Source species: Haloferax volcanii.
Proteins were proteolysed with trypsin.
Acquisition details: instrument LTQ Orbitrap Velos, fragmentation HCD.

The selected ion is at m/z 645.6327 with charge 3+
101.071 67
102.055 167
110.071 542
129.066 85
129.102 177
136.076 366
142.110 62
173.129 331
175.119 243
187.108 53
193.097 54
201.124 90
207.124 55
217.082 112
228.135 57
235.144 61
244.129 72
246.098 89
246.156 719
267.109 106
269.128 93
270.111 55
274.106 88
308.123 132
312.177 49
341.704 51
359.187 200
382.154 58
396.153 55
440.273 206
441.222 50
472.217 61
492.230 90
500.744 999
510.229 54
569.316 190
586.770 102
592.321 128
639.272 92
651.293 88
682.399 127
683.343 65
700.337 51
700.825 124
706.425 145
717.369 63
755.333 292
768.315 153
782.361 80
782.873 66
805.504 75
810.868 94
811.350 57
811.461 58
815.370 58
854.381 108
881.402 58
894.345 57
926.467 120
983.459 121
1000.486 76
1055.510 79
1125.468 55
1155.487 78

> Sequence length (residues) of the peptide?
19 residues long.

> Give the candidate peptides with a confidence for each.
- AGVSGYVEGDPADAERDAR | 99%

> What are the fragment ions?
{"500.744": "y9 2+", "246.156": "y2", "136.076": "imm Y", "175.119": "y1", "359.187": "y6 2+", "102.055": "imm E", "308.123": "int. SGY", "700.825": "y13 2+", "983.459": "y9-NH3", "854.381": "y16 2+", "586.770": "y11 2+", "810.868": "y15 2+", "492.230": "y9-NH3 2+", "651.293": "y12 2+", "129.066": "b2", "782.361": "y14 2+", "1000.486": "y9", "244.129": "int. GVS", "101.071": "a2", "717.369": "y6", "472.217": "int. DAER", "815.370": "y7-NH3", "228.135": "b3", "270.111": "int. GDP", "187.108": "int. VS", "700.337": "y6-NH3"}

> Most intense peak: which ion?
Ion y9 2+ is the peak at m/z 500.744: the last 9 residues (PADAERDAR), charge 2+.

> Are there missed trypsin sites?
missed=1; after R16.